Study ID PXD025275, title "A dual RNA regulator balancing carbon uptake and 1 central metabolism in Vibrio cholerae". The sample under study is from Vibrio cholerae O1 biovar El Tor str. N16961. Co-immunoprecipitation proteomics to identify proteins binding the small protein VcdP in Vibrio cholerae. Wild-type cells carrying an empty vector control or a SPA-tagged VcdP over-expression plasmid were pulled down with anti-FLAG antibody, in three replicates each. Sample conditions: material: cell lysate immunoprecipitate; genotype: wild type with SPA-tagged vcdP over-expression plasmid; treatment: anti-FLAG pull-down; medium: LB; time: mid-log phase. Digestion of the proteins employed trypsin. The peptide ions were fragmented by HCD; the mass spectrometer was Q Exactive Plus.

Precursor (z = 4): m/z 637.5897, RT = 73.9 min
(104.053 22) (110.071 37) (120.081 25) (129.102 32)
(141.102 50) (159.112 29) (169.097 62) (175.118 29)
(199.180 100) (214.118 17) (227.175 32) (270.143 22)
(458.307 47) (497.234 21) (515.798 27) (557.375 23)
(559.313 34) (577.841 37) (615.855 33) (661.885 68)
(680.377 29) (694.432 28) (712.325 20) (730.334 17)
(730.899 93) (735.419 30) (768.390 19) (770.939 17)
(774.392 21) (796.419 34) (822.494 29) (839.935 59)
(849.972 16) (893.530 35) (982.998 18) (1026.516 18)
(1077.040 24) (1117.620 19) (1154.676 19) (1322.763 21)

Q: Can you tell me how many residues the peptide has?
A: The peptide is 24 residues long.

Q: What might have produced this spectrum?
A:
1. IIPATSGTQSMTELSHAQHVGLIR [0.99]

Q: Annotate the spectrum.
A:
m/z 199.180: a(2)
m/z 730.899: y(13)^2
m/z 169.097: int. PA
m/z 839.935: y(15)^2
m/z 141.102: int. PA-CO
m/z 458.307: y(4)
m/z 110.071: imm H
m/z 893.530: y(8)
m/z 559.313: y(10)^2
m/z 796.419: y(14)^2
m/z 615.855: y(11)^2
m/z 227.175: b(2)
m/z 822.494: y(7)
m/z 680.377: y(12)^2
m/z 175.118: y(1)
m/z 694.432: y(6)
m/z 515.798: y(9)^2
m/z 1077.040: y(20)^2
m/z 557.375: y(5)
m/z 270.143: int. PAT
m/z 104.053: imm M
m/z 774.392: y(22)^3
m/z 1117.620: y(10)
m/z 1026.516: y(19)^2
m/z 982.998: y(18)^2

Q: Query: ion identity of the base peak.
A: m/z: 199.180 | Ion: a(2) | Description: the first 2 residues (II), charge 1+, minus CO

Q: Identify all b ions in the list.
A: b2.

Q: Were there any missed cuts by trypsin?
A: None present.